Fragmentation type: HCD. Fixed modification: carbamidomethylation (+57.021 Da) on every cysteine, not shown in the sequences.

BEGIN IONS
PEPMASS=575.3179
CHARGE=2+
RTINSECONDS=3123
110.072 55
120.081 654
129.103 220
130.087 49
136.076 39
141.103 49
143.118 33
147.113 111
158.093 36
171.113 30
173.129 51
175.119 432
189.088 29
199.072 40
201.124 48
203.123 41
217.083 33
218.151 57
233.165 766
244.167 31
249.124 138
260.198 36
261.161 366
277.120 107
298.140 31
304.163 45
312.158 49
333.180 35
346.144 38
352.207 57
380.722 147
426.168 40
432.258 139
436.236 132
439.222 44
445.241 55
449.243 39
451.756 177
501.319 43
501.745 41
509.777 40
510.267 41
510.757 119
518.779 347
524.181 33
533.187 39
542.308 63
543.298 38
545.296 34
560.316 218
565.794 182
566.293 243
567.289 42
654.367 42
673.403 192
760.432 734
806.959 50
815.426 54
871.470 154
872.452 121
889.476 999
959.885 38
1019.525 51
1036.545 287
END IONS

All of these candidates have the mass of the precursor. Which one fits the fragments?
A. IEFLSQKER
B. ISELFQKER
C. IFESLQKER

Which one? C, IFESLQKER.

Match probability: 0.99
Ions assigned:
889.476 → y7
233.165 → a2
760.432 → y6
120.081 → imm. F
175.119 → y1
261.161 → b2
518.779 → y8(2+)
1036.545 → y8
560.316 → y4
673.403 → y5
871.470 → y7-18
380.722 → y6(2+)
432.258 → y3
249.124 → internal-FE-28
436.236 → y7-18(2+)
872.452 → y7-17
277.120 → internal-FE
542.308 → y4-18
445.241 → y7(2+)
173.129 → internal-SL-28
1019.525 → y8-17
201.124 → internal-SL
304.163 → y2
510.267 → y8-17(2+)
199.072 → internal-ES-18
158.093 → y1-17
217.083 → internal-ES
189.088 → internal-ES-28